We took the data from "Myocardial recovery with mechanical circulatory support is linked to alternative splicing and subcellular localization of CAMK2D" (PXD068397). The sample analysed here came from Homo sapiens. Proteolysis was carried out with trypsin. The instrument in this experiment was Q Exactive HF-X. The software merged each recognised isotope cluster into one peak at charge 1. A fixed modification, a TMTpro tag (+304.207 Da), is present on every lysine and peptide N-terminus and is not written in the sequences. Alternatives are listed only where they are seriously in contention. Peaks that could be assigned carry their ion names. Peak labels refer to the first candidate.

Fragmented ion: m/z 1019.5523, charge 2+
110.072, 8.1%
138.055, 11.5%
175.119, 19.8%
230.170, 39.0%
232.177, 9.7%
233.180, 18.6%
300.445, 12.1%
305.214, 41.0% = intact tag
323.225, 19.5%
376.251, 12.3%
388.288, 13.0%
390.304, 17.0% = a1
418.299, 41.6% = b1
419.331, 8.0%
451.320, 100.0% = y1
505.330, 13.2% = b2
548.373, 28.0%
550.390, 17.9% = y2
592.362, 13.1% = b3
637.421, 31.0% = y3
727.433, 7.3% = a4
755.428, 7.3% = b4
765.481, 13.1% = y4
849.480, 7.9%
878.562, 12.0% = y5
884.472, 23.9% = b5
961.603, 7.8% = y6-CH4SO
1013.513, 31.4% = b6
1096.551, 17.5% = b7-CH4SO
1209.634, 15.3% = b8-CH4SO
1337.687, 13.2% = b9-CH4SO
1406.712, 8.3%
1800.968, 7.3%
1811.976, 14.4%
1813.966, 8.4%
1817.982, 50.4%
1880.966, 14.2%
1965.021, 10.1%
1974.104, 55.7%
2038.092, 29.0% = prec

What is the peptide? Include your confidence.
LSSYEEM(ox)LQSVK
Match confidence: 99%

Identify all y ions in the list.
y1, y2, y3, y4 and y5.

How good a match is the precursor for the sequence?
The expected m/z is 1019.5547, making the error -2.4 ppm.